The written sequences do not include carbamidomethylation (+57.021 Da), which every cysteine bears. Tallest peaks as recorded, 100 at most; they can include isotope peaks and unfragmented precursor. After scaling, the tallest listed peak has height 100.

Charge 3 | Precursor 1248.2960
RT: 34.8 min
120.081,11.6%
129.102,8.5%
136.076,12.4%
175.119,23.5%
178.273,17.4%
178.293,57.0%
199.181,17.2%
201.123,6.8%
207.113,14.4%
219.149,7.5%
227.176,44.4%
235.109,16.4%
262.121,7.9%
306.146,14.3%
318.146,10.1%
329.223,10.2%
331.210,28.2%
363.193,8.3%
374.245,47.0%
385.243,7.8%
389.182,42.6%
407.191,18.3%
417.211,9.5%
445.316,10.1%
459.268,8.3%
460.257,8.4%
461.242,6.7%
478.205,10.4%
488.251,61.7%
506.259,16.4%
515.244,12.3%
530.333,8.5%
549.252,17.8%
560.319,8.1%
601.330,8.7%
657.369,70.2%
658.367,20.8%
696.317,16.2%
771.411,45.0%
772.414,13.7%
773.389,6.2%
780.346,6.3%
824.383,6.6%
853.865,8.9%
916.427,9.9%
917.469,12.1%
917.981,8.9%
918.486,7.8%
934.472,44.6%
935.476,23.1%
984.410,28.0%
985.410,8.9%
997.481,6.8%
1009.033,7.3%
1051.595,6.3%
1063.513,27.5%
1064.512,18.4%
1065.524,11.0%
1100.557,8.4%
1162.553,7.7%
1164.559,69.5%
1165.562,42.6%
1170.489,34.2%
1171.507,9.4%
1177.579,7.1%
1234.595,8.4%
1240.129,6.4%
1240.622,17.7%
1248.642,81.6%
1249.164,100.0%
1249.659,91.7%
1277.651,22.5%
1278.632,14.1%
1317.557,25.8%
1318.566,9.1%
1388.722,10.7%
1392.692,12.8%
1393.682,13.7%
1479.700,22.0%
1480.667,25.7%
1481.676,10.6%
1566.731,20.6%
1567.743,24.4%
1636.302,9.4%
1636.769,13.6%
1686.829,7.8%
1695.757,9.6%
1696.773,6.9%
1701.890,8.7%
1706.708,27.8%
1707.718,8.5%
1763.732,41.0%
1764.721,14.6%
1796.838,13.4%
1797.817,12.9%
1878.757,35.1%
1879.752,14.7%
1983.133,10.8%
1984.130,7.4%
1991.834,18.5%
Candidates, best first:
1. ILFVGPCESGKTVLANFLTESSDITEYNPTQGVR: 99%
Modified residues: only the fixed ones; Formula: C165H260N42O55S; Matched intensity: 38%; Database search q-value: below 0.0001; Source protein: Intraflagellar transport protein 22 homolog (Ift22, Q9DAI2); Residues whose order the peaks leave open: V4-G5, P6-V13, L14-F17, G32-V33
Annotation: immonium F 120.081, immonium Y 136.076, y1 175.119, a2 199.181, b2 227.176, y3 331.210, b3 374.245, int TVLA 385.243, y4 459.268, b5 530.333, y5 560.319, y6 657.369, y6 isotope 658.367, y7 771.411, y7 isotope 772.414, b17 2+ 917.469, y8 934.472, y8 isotope 935.476, y9 1063.513, y9 isotope 1064.512, y9 2nd isotope 1065.524, y10 1164.559, y10 isotope 1165.562, y11 1277.651, b13 1388.722, y12 1392.692, y13 1479.700, y14 1566.731, y14 isotope 1567.743, y15 1695.757, y15 isotope 1696.773, y16 1796.838
Probably mixed in: AYATVIDGPEYFWCQFADSEK, 2+, precursor 1249.06. Ions: b2 235.109, b3 306.146, b4 407.191, b5 506.259, y5 549.252, y6 696.317, y7 824.383, y8 984.410, y9 1170.489, y10 1317.557, y13 1706.708, y14 1763.732, y15 1878.757

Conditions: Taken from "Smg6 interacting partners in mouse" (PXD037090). Species sampled: Mus musculus. Sample conditions: material: chromatoid body from testis; genotype: control (Smg6 floxed, Ngn3-Cre negative); extract: DDX4 immunoprecipitation (chromatoid body isolation). Enzyme: trypsin. The instrument was LTQ Orbitrap Elite, and the fragmentation method was HCD.